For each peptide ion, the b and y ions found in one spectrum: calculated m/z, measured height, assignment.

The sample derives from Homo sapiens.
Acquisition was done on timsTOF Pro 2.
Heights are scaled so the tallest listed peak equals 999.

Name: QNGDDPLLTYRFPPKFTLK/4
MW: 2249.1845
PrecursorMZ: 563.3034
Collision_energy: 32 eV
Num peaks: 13
361.245 435 y3
415.157 758 b4
508.313 322 y4
530.184 370 b5
627.237 483 b6
637.312 644 b11^2
648.877 451 y10^2
699.401 370 y11^2
733.461 370 y6
755.943 451 y12^2
812.485 999 y13^2
918.525 580 y15^2
977.582 226 y8

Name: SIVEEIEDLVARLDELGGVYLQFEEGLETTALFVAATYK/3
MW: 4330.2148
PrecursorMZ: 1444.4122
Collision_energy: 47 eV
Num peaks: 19
310.176 338 y2
411.224 476 y3
482.261 154 y4
553.298 707 y5
652.366 169 y6
799.435 999 y7
970.005 338 b18^2
983.556 154 y9
1028.515 353 b9
1221.642 369 b22^2
1295.176 492 b23^2
1314.694 154 y12
1424.219 353 b25^2
1452.729 384 b26^2
1467.805 353 b13
1484.800 323 y14
1489.258 584 y27^2
1573.793 753 b28^2
1602.827 323 y29^2

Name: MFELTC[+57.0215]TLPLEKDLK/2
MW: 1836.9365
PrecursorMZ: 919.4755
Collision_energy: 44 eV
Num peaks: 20
260.197 999 y2
279.116 699 b2
375.224 619 y3
408.159 769 b3
503.319 450 y4
521.243 310 b4
622.291 310 b5
632.361 130 y5
745.445 430 y6
782.321 260 b6
842.498 679 y7
883.369 370 b7
955.582 749 y8
996.453 420 b8
1056.630 370 y9
1216.661 100 y10
1317.708 240 y11
1430.792 240 y12
1559.835 100 y13
1578.754 120 b13

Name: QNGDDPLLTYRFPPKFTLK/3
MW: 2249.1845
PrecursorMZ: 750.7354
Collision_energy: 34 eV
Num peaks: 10
508.313 242 y4
636.408 101 y5
648.877 303 y10^2
699.401 999 y11^2
755.943 464 y12^2
830.513 202 y7
861.011 222 y14^2
918.525 414 y15^2
1004.549 313 y17^2
1061.570 484 y18^2

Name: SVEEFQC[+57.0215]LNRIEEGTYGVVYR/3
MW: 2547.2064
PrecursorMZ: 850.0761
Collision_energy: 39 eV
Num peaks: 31
316.150 231 b3
338.182 221 y2
429.229 400 y7^2
437.251 116 y3
445.193 579 b4
536.319 494 y4
586.783 431 y10^2
592.261 294 b5
593.341 389 y5
632.293 620 b10^2
720.320 579 b6
721.375 589 y12^2
753.356 263 b12^2
756.404 421 y6
778.397 442 y13^2
834.939 231 y14^2
857.452 473 y7
880.351 337 b7
914.473 999 y8
914.954 484 y15^2
978.444 389 b16^2
978.983 547 y16^2
993.435 231 b8
1043.516 347 y9
1052.518 547 y17^2
1056.489 137 b18^2
1117.039 221 y18^2
1172.558 284 y10
1181.560 599 y19^2
1285.642 116 y11
1505.705 579 b12